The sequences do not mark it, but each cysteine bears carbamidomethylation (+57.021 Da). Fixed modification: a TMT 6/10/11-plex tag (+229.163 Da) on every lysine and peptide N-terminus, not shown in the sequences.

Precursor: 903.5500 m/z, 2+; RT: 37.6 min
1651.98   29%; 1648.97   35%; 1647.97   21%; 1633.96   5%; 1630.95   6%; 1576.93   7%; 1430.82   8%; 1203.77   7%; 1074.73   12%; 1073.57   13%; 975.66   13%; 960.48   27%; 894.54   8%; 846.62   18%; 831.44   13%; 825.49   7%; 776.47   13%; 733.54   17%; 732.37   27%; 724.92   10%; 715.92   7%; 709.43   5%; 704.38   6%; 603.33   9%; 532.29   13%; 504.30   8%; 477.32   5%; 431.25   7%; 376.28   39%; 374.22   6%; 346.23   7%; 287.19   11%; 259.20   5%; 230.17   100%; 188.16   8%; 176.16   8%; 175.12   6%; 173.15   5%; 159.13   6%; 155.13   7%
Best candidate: GSGTAEVELKK
Conf.: very high
PTMs: only the fixed ones | Calculated mass: 1805.0867 Da | Mass error: -0.7 ppm | Share of listed intensity explained: 67% | Bond coverage: 10 of 10 | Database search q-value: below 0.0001 | Taxon: Mus musculus | Precursor neutral mass: 1805.085 Da | Order not shown by the fragments: none
What each peak is: intact tag at 230.17 | y1 at 376.28 | b8 at 960.48 | b6 at 732.37 | y3 at 846.62 | y2 at 733.54 | b9 at 1073.57 | b7 at 831.44 | b4 at 532.29 | y4 at 975.66 | y5 at 1074.73 | b1 at 287.19 | b5 at 603.33 | p-H2O++ at 894.54 | b10 at 1430.82 | a4 at 504.30 | b3 at 431.25 | b10++ at 715.92 | a2 at 346.23 | y6 at 1203.77 | a6 at 704.38 | b2 at 374.22 | a1 at 259.20

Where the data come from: Sample organism: Mus musculus. The enzyme used for digestion was trypsin. Which instrument? Q Exactive HF.